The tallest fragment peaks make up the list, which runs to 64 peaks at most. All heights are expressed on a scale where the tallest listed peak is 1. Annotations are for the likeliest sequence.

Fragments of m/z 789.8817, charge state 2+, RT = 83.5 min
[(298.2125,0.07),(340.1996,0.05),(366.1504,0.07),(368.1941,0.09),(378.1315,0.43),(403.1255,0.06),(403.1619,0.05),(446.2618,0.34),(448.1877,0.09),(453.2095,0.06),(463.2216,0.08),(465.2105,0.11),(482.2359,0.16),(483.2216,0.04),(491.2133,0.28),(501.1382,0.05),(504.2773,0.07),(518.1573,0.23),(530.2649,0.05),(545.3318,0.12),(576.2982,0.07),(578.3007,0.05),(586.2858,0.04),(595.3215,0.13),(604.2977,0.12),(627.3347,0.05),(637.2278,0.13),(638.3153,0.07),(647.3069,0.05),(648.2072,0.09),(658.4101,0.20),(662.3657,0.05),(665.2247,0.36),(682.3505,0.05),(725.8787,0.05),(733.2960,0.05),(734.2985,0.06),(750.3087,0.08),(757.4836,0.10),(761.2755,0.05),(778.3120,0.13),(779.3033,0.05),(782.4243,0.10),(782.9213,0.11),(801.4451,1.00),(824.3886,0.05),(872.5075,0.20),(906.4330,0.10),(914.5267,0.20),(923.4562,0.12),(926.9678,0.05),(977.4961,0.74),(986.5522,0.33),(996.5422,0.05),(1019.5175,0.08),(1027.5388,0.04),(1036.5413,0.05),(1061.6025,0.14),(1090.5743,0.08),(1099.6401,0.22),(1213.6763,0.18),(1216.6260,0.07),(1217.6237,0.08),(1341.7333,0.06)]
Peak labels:
403.13	b3
501.14	b4-NH3
504.28	y4
518.16	b4
627.33	PSLELS internal
637.23	a5
648.21	b5-NH3
665.22	b5
750.31	a6
761.28	b6-NH3
778.31	b6
801.45	y7
914.53	y8
1061.60	y9
Top candidate: [+27.9949]-MENDFLPSLELSR [doubtful]
Measured neutral mass: 1577.749 Da

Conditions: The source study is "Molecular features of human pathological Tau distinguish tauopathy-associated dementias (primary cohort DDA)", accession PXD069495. The sample was obtained from Homo sapiens. Experimental condition: material: cerebral cortex; clinical group: chronic traumatic encephalopathy; extract: sarkosyl-insoluble fraction. Peptides were generated by digestion with trypsin. The instrument was timsTOF Pro.